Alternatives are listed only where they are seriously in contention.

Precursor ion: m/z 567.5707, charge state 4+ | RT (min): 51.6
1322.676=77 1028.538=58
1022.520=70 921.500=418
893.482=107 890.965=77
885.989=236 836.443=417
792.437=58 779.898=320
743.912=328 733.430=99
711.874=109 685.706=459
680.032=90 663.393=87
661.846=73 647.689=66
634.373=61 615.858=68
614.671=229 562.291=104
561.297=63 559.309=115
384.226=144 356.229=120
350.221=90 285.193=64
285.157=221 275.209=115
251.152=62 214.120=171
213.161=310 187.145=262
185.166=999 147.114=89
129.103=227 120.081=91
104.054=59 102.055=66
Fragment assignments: 147.114 [y1] | 275.209 [y2] | 663.393 [y5] | 792.437 [y6] | 893.482 [y7] | 1022.520 [y8] | 562.291 [y9^2+] | 1322.676 [y12] | 661.846 [y12^2+] | 779.898 [y14^2+] | 836.443 [y15^2+] | 885.989 [y16^2+] | 921.500 [y17^2+] | 614.671 [y17^3+] | 647.689 [y18^3+] | 685.706 [y20^3+] | 213.161 [b2] | 129.103 [y1-18] | 185.166 [a2] | 214.120 [int VGG] | 251.152 [int IH] | 285.157 [int GGVA] | 350.221 [int VIH] | 102.055 [immonium E] | 104.054 [immonium M]
Proposed peptide: LVGGVAVIHVGAATETEMKEKK - 99%
PTMs: none | Formula: C99H171N27O31S | Theoretical neutral mass: 2266.2355 Da | Precursor mass error: +8.0 ppm | Share of listed intensity explained: 75% | Species: Nitratidesulfovibrio vulgaris

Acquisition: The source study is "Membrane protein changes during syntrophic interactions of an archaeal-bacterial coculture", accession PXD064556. The study's record names Nitratidesulfovibrio vulgaris str. Hildenborough and Methanococcus maripaludis S2. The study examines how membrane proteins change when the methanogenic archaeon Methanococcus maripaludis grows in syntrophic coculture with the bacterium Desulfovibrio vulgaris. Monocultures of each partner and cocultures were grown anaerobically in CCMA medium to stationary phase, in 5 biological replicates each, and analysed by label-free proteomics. Experimental condition: material: whole cells; medium: CCMA medium, anaerobic, 37 °C; time: stationary phase. Protease: trypsin. Acquisition: HCD on Orbitrap Exploris 480.